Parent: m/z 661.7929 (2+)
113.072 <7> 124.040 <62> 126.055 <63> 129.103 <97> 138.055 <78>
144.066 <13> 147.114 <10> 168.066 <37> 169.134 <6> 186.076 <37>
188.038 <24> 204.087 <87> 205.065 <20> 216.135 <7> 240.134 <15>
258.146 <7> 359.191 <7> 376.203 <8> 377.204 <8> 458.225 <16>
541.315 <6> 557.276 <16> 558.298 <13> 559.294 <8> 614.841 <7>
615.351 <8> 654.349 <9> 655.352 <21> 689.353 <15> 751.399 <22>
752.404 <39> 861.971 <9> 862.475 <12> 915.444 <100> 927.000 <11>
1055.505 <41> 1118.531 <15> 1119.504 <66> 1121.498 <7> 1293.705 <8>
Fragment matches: 129.103 y(1)-H2O | 138.055 oxonium HexNAc fragment | 144.066 oxonium HexNAc fragment | 147.114 y(1) | 168.066 oxonium HexNAc-2H2O | 186.076 oxonium HexNAc-H2O | 204.087 oxonium HexNAc | 205.065 b(2) | 359.191 y(3) | 458.225 y(8)²⁺ | 689.353 y(6) | 915.444 y(8) | 1119.504 Y0
Top candidate: GM[Oxidation]PETTQPDK with O-linked sugar of composition HexNAc1 (+203.079 Da); the site is not settled 90%
Observed mass: 1321.571 Da

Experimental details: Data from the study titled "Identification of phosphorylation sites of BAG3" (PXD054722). The analysed material came from Homo sapiens. Sample details: strain: HEK293; material: cells; genotype: BAG3-FLAG + empty Myc vector; extract: anti-FLAG immunoprecipitate, BAG3 gel band, trypsin digest. Digested with trypsin. How were the spectra acquired? On Q Exactive, using HCD.